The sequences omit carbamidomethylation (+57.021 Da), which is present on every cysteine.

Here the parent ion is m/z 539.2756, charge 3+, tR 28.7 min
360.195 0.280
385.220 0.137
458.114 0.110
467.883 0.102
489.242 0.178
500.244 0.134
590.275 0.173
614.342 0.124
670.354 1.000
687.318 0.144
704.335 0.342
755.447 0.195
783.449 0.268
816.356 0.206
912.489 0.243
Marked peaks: 360.20: y3 | 385.22: b3 | 489.24: y4 | 500.24: b4 | 670.35: b6 | 687.32: y6-NH3 | 704.34: y6 | 755.45: a7 | 783.45: b7 | 816.36: y7-NH3 | 912.49: b8
Likeliest peptide: RLDS[Formyl]IGLENTEANR (likely, 75%); else [Formyl]-RLDSIGLENTEANR (long shot, 10%)

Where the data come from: Biological source: Arabidopsis thaliana. Sample details: strain: Col-0; time: 2.5 weeks growth; medium: soil, 16 hour photoperiod. The protease here was trypsin. Spectrometer: Q Exactive.